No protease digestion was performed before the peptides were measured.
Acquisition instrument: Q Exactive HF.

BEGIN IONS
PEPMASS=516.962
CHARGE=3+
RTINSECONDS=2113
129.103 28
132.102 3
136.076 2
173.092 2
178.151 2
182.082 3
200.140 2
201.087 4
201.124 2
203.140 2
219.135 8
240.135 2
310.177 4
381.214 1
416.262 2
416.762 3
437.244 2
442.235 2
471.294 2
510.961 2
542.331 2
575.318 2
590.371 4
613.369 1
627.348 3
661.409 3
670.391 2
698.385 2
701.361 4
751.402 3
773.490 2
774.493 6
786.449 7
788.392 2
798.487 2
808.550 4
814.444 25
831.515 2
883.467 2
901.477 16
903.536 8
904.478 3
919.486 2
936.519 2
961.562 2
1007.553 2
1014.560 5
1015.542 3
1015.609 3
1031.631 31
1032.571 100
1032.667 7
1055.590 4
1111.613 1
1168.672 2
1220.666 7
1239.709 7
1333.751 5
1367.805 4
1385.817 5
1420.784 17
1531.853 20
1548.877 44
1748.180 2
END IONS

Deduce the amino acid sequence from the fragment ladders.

The 3+ precursor at m/z 516.962 corresponds to a neutral mass of 1547.864 Da.

y series, read from the C-terminus, starting from water plus a proton (19.018):
y1 182.082: +163.064 = Y
y2 310.177: +128.095 = K
y3 381.214: +71.037 = A
y ion 751.402: +370.188 = an unresolved gap
y ion 936.519: +185.117 = perhaps G + K (order unknown)
y ion 1007.553: +71.034 = A
y ion 1220.666: +213.113 = perhaps G + R, or N + V (order unknown)
y ion 1333.751: +113.085 = L/I
y ion 1420.784: +87.033 = S
Difference between MH+ and the last y ion: 128.09 = K

b series | from N-terminus | start H+ (1.007):
b ion 471.294: +470.287 = an unresolved gap
b ion 542.331: +71.037 = A
b ion 613.369: +71.038 = A
b ion 670.391: +57.022 = G
b ion 798.487: +128.096 = K
b ion 1055.590: +257.103 = perhaps A + W, or E + Q (order unknown)
b ion 1168.672: +113.082 = L/I
b ion 1239.709: +71.037 = A
b ion 1367.805: +128.096 = K
Gap from the last b ion to MH+ - H2O: 163.06 = Y

Across the two ladders, b 471.294 to the complement of y 1220.666: 142.08 = a gap consistent with A + A

From these steps alone: KSL<142.08>AAGK<257.103>LAKY. L stands for leucine or isoleucine, which have the same mass.

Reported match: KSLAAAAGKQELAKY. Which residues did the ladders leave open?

Gap 142.08 -> AA (142.074)
Gap 257.103 -> QE (257.101)
Peptide mass: 1547.867 Da (calculated).

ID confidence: confident
Fragment annotation: p = 1548.877, y14 = 1420.784, b13 = 1239.709, y12 = 1220.666, y13 = 1333.751, b14 = 1367.805, y2 = 310.177, b11 = 1055.590, y6 = 751.402, y1 = 182.082, y8-NH3 = 919.486, y9 = 1007.553, b6 = 542.331, y8 = 936.519, y11 2+ = 575.318, p-H2O 3+ = 510.961, imm. Y = 136.076, b12 = 1168.672, b9 = 798.487, b5 = 471.294, b8 = 670.391, b7 = 613.369, y3 = 381.214